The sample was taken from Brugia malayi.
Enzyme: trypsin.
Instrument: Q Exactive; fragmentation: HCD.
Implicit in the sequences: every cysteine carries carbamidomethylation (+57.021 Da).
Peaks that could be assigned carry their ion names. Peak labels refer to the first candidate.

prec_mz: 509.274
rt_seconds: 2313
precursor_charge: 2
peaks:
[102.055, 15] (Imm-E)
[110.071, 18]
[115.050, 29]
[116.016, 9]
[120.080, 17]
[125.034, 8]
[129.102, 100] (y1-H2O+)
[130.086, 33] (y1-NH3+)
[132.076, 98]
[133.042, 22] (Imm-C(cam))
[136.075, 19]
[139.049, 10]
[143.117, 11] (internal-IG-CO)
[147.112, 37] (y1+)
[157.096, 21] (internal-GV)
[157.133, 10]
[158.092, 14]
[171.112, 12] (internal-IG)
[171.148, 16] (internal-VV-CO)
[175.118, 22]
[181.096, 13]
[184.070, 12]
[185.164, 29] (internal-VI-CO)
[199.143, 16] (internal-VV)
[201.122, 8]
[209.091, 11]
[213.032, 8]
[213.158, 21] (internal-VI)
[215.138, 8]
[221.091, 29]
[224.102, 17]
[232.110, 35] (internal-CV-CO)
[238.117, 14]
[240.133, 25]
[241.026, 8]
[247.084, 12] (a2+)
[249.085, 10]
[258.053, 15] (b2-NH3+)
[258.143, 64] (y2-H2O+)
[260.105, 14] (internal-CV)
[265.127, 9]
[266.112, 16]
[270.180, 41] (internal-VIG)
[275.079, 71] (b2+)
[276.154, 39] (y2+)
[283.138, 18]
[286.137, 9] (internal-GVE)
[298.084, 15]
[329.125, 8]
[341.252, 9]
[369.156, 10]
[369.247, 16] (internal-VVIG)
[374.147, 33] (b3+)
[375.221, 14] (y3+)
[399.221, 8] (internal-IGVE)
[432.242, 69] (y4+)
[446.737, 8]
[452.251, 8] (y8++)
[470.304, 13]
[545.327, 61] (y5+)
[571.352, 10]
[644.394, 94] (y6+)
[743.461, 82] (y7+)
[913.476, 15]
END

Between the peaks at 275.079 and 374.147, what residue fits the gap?
The difference is 99.068, which corresponds to valine (V), residue mass 99.068.

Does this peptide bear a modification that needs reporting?
No, none.

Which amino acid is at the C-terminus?
Lysine (K)

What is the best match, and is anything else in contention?
1. NCVVIGVEK (99%)

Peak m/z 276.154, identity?
mz=276.154; ion=y2+; description=the last 2 residues (EK), charge 1+

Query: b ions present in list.
b2 and b3.

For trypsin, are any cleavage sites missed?
No site was missed.